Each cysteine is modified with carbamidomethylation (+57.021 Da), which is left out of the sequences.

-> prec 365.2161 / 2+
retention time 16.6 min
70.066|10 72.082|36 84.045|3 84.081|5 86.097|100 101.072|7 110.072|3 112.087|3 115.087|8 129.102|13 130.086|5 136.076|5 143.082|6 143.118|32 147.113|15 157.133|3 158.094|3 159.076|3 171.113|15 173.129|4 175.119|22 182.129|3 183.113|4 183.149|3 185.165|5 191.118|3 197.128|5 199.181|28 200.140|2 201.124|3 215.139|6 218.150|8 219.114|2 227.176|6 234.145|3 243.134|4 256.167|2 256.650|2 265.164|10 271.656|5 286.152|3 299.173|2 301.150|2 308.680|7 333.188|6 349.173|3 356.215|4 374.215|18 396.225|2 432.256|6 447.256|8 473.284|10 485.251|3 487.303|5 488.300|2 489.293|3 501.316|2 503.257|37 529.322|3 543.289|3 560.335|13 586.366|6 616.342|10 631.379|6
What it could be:
1. LEAVAAR (very low)
2. LGEAIAR (very low)
Neutral mass: 728.418 Da
Ions assigned, taking the likeliest candidate:
70.066|10[n/a] 72.082|36[immonium V] 84.045|3[immonium E-H2O] 84.081|5[n/a] 86.097|100[immonium L/I] 101.072|7[n/a] 110.072|3[n/a] 112.087|3[immonium R-NH3] 115.087|8[n/a] 129.102|13[n/a] 130.086|5[n/a] 136.076|5[n/a] 143.082|6[n/a] 143.118|32[n/a] 147.113|15[n/a] 157.133|3[n/a] 158.094|3[y1-NH3] 159.076|3[n/a] 171.113|15[n/a] 173.129|4[n/a] 175.119|22[y1] 182.129|3[n/a] 183.113|4[n/a] 183.149|3[n/a] 185.165|5[n/a] 191.118|3[n/a] 197.128|5[n/a] 199.181|28[n/a] 200.140|2[n/a] 201.124|3[n/a] 215.139|6[a2] 218.150|8[n/a] 219.114|2[n/a] 227.176|6[n/a] 234.145|3[n/a] 243.134|4[b2] 256.167|2[n/a] 256.650|2[n/a] 265.164|10[n/a] 271.656|5[n/a] 286.152|3[n/a] 299.173|2[n/a] 301.150|2[n/a] 308.680|7[y6++] 333.188|6[n/a] 349.173|3[n/a] 356.215|4[prec-H2O++] 374.215|18[n/a] 396.225|2[n/a] 432.256|6[n/a] 447.256|8[n/a] 473.284|10[n/a] 485.251|3[n/a] 487.303|5[y5] 488.300|2[n/a] 489.293|3[n/a] 501.316|2[n/a] 503.257|37[n/a] 529.322|3[n/a] 543.289|3[n/a] 560.335|13[n/a] 586.366|6[n/a] 616.342|10[y6] 631.379|6[n/a]

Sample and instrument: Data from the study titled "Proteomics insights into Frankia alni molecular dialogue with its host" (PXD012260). The analysed material came from Frankia alni ACN14a. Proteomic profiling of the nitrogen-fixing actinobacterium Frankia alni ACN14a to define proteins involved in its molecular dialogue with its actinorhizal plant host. The sample: strain: ACN14a. Digested with trypsin. Acquired on Q Exactive.